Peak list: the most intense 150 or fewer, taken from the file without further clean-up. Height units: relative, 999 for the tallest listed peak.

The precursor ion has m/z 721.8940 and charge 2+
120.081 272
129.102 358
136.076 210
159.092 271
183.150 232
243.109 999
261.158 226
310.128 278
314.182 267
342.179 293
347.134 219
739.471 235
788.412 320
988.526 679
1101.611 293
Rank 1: GANVLTVVEEGLNK - probable, 90%
Formula: C62H107N17O22; Monoisotopic mass: 1441.7777 Da; Intensity explained: 67%; Backbone bonds with an ion: 5 of 13; Observed mass: 1441.773 Da; Order not shown by the fragments: G1-N3, T6-V7, V8-L12, N13-K14
Fragment matches: 261.158 [y2]; 788.412 [y7]; 988.526 [y9]; 1101.611 [y10]; 243.109 [b3]; 342.179 [b4]; 129.102 [y1-H2O]; 314.182 [a4]

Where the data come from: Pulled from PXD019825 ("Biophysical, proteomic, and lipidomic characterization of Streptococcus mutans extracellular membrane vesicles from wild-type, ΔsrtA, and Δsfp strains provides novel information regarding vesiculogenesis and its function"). Sample species: Streptococcus mutans serotype C. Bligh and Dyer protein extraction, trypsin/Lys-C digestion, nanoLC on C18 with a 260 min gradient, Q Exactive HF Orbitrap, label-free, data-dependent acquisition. Sample details: material: cytoplasmic membrane; medium: Terleckyj defined medium; genotype: sfp deletion. The proteins underwent trypsin digestion. MS instrument: Q Exactive HF.